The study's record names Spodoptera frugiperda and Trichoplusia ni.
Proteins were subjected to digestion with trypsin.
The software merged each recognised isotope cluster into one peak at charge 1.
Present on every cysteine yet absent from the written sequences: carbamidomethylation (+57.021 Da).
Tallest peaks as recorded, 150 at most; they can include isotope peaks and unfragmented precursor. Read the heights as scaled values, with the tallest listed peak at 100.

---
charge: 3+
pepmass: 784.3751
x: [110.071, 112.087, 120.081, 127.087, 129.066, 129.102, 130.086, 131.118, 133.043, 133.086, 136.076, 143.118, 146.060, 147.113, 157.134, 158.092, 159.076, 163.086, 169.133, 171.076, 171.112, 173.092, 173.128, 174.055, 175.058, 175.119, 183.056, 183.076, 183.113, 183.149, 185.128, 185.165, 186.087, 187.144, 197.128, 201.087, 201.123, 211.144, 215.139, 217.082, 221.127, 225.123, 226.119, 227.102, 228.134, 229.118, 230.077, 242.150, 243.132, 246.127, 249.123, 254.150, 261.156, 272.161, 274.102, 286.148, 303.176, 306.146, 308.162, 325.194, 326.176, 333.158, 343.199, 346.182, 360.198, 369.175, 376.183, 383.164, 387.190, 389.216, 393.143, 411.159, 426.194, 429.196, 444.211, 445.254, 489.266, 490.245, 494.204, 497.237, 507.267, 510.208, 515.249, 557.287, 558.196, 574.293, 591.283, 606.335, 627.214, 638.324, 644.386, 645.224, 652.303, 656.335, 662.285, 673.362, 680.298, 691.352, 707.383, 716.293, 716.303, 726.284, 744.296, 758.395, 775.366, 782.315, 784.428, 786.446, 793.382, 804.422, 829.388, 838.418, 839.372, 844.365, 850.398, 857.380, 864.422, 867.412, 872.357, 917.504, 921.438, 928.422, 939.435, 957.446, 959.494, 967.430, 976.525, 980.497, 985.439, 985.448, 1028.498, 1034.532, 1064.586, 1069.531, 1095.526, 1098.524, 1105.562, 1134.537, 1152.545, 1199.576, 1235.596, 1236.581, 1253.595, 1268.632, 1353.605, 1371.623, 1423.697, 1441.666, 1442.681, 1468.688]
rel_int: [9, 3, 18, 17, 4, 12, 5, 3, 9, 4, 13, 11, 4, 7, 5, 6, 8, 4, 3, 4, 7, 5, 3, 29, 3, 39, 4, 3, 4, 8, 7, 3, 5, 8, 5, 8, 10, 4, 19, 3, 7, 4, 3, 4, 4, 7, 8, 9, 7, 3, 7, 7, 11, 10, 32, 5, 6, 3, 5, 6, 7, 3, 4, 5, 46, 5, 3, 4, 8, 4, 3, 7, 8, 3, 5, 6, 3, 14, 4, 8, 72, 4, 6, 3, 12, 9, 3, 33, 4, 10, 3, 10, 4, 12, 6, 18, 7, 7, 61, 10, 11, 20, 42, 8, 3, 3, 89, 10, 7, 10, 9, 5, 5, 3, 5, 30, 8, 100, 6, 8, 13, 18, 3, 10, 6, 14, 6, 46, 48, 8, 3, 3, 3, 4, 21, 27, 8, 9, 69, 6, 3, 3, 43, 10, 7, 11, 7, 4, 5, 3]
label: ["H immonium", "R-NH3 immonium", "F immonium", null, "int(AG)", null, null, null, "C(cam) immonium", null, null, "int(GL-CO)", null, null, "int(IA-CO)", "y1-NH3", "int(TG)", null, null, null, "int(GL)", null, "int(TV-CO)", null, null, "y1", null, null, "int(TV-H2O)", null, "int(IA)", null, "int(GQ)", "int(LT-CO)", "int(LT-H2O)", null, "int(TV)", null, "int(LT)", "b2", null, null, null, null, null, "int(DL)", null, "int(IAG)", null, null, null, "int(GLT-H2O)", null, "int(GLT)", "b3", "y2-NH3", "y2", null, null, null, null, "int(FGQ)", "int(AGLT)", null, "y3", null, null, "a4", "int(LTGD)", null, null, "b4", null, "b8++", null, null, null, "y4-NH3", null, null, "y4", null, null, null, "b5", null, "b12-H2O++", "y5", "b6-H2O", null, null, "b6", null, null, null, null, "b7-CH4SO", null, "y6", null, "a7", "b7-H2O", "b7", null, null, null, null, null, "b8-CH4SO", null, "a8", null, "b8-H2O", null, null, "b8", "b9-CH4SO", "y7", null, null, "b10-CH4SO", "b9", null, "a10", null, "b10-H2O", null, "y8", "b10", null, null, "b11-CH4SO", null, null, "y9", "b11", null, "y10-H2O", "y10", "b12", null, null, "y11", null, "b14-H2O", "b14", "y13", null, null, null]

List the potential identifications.
TDGHM[+15.9949]SVIAGLTGDLCTVFGQR [99%]

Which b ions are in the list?
b2, b3, b4, b5, b6, b7, b8, b9, b10, b11, b12 and b14.

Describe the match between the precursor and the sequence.
Theoretical m/z = 784.3755, thus error = -0.5 ppm.